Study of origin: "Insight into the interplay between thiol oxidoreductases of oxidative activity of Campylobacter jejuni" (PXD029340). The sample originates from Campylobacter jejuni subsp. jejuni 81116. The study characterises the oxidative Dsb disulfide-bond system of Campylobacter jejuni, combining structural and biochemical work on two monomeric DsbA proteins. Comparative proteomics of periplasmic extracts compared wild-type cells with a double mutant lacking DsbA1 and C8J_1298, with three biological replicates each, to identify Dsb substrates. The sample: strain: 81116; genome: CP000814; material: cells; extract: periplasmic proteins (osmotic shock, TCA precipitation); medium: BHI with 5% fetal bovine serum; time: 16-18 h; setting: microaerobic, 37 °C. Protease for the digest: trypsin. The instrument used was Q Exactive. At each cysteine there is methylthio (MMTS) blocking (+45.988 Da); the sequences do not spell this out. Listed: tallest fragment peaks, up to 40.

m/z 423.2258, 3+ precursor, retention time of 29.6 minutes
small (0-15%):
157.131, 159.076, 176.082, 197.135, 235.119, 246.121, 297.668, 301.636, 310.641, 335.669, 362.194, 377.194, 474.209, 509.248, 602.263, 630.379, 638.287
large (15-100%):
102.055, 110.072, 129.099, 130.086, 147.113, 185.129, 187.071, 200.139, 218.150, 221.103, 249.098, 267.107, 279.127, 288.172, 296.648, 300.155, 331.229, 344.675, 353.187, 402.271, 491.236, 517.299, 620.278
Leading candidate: EHKNEIDALAK (confidence 99%)
PTMs: none | Elemental formula: C54H90N16O19 | Calculated monoisotopic mass: 1266.6568 Da | Precursor mass error: -1.0 ppm | Intensity explained: 63% | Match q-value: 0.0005 | Observed mass: 1266.656 Da
Fragment ions: 102.055: a1, 110.072: imm H, 130.086: y1-NH3, 147.113: y1, 159.076: int DA-CO, 185.129: int AL, 187.071: int DA, 200.139: y2-H2O, 218.150: y2, 246.121: b4-H2O++, 249.098: b2-H2O, 267.107: b2, 300.155: int IDA, 310.641: b5-H2O++, 331.229: y3, 377.194: b3-H2O, 402.271: y4, 491.236: b4-H2O, 509.248: b4, 517.299: y5, 620.278: b5-H2O, 630.379: y6, 638.287: b5